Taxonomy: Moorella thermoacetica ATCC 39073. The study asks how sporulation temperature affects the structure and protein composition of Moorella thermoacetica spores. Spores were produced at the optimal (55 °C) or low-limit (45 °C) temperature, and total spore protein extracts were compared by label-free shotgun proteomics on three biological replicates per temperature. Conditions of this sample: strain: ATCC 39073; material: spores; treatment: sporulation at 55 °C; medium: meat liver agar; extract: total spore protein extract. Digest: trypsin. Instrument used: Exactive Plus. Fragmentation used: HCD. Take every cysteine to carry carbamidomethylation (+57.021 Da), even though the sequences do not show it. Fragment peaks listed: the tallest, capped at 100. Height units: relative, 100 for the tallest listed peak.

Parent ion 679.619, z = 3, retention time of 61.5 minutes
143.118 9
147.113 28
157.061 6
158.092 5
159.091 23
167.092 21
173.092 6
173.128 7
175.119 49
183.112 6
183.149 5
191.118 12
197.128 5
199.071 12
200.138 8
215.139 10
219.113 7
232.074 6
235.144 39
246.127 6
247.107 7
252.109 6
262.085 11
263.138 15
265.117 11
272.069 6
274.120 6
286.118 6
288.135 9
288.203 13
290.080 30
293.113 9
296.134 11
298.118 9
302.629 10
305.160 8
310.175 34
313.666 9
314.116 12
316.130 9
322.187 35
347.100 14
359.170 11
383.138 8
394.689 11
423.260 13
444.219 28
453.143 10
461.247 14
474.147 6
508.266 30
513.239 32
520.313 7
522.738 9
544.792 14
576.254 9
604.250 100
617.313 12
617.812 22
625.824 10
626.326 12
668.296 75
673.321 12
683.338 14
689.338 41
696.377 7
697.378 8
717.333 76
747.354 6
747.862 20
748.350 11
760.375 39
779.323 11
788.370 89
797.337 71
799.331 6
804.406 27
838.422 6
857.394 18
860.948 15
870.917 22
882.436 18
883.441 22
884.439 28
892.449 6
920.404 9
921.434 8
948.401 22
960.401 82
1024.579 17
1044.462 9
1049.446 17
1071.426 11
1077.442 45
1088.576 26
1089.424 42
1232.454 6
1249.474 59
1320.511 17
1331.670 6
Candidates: {"RGTECLACEYECWFR": 0.99}
Modified residues: only the fixed ones
Elemental formula: C86H125N25O27S3
Theoretical neutral mass: 2035.8339 Da
Cleavages seen: 12 of 14
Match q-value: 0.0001
Neutral mass: 2035.835 Da
Peak identities: 158.092 -> b_3²⁺ | 159.091 -> imm(W) | 175.119 -> y_1 | 232.074 -> internal-AC | 246.127 -> internal-CL-CO | 262.085 -> internal-EC-CO | 265.117 -> internal-EY-CO | 272.069 -> internal-EC-H2O | 274.120 -> internal-CL | 290.080 -> internal-EC | 293.113 -> internal-EY | 302.629 -> b_5²⁺ | 305.160 -> y_2-NH3 | 322.187 -> y_2 | 359.170 -> b_6²⁺ | 394.689 -> b_7²⁺ | 444.219 -> b_4 | 453.143 -> internal-CEY | 508.266 -> y_3 | 576.254 -> a_5 | 604.250 -> b_5 | 668.296 -> y_4 | 689.338 -> a_6 | 717.333 -> b_6 | 760.375 -> a_7 | 779.323 -> y_5-H2O | 788.370 -> b_7 | 797.337 -> y_5 | 920.404 -> a_8 | 948.401 -> b_8 | 960.401 -> y_6 | 1049.446 -> a_9 | 1071.426 -> y_7-H2O | 1077.442 -> b_9 | 1232.454 -> y_8-NH3 | 1249.474 -> y_8 | 1320.511 -> y_9